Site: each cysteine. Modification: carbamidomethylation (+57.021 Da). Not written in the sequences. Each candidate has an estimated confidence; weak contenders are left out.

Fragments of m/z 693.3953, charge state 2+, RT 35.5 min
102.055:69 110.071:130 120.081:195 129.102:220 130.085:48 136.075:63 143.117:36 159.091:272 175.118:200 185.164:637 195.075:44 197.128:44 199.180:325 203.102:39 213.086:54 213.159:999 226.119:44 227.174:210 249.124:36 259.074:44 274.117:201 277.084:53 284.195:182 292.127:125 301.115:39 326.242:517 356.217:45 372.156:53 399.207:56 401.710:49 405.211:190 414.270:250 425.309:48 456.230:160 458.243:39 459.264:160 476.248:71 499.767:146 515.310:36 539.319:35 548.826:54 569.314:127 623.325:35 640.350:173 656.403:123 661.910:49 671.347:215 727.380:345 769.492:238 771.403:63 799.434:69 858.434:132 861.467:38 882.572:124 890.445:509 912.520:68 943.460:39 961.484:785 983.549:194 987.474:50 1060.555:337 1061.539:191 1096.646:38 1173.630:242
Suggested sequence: IVLVAYSALGSHR 0.99
Precursor mass error: -4.8 ppm
Bonds covered: 10 of 12
Measured neutral mass: 1384.776 Da
What each peak is: 175.118: y1 +R | 399.207: y3 +SH | 456.230: y4 +G | 569.314: y5 +L | 640.350: y6 +A | 727.380: y7 +S | 890.445: y8 +Y | 961.484: y9 +A | 1060.555: y10 +V | 1173.630: y11 +L | 213.159: b2 +IV | 326.242: b3 +L | 425.309: b4 +V | 623.325: y6-NH3 | 185.164: a2 | 284.195: LVA internal | 110.071: imm(H) | 136.075: imm(Y)
Another precursor seems to contribute: LLEM[Oxidation]ILNKPGLK (2+), giving 227.174: b2 | 356.217: b3 | 414.270: y4 | 656.403: y6 | 769.492: y7 | 882.572: y8

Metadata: The sample was sourced from Homo sapiens. The sample: run type: fraction series; strain: HCCLM3; material: cells; health: hepatocellular carcinoma; method: Q Exactive, data-dependent LC-MS/MS. The fragmentation method was HCD.